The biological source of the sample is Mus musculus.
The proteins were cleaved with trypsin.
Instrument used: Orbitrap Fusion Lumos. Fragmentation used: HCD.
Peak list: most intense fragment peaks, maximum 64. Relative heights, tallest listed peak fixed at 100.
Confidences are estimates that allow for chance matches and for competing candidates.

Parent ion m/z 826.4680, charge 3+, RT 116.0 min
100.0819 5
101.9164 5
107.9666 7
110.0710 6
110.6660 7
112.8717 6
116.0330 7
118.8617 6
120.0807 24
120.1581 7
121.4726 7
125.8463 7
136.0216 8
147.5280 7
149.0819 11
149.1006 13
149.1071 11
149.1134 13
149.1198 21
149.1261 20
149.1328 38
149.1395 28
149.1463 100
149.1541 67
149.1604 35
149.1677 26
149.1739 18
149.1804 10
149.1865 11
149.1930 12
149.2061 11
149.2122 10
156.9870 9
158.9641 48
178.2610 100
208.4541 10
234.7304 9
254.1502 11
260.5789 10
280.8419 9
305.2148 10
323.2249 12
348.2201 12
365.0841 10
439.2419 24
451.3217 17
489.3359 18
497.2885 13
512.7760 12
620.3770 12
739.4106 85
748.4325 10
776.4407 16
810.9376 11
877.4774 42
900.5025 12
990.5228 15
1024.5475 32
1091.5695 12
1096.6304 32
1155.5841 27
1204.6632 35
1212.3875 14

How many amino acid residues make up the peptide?
Residue count: 17.

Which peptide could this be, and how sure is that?
[TMTpro]-LAMQEFMILPVGASSFK[TMTpro], confident

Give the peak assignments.
451.3217 y1 | 900.5025 y6 | 1096.6304 y8 | 489.3359 b2 | 620.3770 b3 | 748.4325 b4 | 877.4774 b5 | 1024.5475 b6 | 1155.5841 b7 | 120.0807 F immonium | 305.2148 cleaved tag

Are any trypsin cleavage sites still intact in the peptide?
The peptide contains none.

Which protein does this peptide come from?
Beta-enolase (Eno3, P21550), residues 163 to 179.